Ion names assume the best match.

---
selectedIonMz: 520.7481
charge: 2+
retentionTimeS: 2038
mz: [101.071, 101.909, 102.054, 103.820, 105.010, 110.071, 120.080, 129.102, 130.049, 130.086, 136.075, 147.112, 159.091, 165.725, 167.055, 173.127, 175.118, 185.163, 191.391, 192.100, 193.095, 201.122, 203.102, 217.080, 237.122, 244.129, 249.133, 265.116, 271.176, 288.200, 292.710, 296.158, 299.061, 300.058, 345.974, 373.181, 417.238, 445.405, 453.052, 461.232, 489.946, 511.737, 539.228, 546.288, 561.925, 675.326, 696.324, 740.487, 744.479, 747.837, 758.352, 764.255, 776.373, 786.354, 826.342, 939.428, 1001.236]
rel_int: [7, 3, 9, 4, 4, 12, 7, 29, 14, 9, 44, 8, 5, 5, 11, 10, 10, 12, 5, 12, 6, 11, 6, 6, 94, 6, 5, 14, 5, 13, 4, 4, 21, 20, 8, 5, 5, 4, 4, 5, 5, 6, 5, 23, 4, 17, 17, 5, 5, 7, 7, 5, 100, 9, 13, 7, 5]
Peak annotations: {"immonium E": 102.054, "immonium Y": 136.075, "y1": 175.118, "a2": 237.122, "b2": 265.116, "y2-NH3": 271.176, "y2": 288.200, "y3": 417.238, "parent-H2O++": 511.737, "y4": 546.288, "y5": 675.326, "y6-H2O": 758.352, "y6": 776.373, "y7": 939.428}
Peptide candidates:
1. TYTEEEIR, 0.99
Mods: none | Molecular formula: C44H69N11O18 | Calculated mass: 1039.4822 Da | Error: -0.5 ppm | Share of listed intensity explained: 50% | Cleavages seen: 7 of 7 | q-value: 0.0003 | From protein: GTP-binding protein (GXM18_13310, A0ABX6JC13) | Taxon: Blautia producta | Stretches of unproven order: none

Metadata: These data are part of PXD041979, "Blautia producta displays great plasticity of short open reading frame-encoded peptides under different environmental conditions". Species: Blautia producta ATCC 27340 = DSM 2950. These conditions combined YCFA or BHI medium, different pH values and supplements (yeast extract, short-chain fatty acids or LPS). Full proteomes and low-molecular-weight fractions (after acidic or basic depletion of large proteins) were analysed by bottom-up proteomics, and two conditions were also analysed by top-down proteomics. Recorded for this sample: strain: DSM 2950; genome: CP039126; material: cells; time: exponential phase; medium: YCFA; extract: low-molecular-weight fraction, basic depletion (ACN/TEAB). Proteolysis: trypsin. Precursor fragmentation: HCD.